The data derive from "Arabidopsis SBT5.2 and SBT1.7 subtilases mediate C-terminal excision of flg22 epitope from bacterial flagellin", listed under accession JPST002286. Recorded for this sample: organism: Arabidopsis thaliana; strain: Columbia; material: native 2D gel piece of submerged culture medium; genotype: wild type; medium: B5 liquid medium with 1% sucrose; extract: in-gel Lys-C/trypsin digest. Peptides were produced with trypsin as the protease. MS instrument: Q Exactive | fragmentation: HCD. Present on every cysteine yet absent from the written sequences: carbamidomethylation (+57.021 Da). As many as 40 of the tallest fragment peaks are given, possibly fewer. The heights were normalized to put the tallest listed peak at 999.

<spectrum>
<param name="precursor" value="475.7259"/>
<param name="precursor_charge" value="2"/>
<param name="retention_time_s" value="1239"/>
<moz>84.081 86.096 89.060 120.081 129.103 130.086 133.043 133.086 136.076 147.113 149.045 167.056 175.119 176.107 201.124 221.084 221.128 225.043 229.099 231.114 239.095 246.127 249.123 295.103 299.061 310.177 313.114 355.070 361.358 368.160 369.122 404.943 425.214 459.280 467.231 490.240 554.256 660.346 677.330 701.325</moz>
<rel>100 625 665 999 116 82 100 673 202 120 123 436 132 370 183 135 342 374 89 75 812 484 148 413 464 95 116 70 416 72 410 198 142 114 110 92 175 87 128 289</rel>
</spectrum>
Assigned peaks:
y1 +K	147.113
y2 +Y	310.177
y5 +GYF	677.330
y1-H2O	129.103
y1-NH3	130.086
a1	133.043
a2	246.127
internal-GYF	368.160
K-NH3 immonium	84.081
L/I immonium	86.096
F immonium	120.081
Y immonium	136.076
Top candidate: CLGYFYK [95%]
Error: +0.5 ppm | Bond coverage: 3 of 6 | Residues whose order the peaks leave open: C1-L2, G3-F5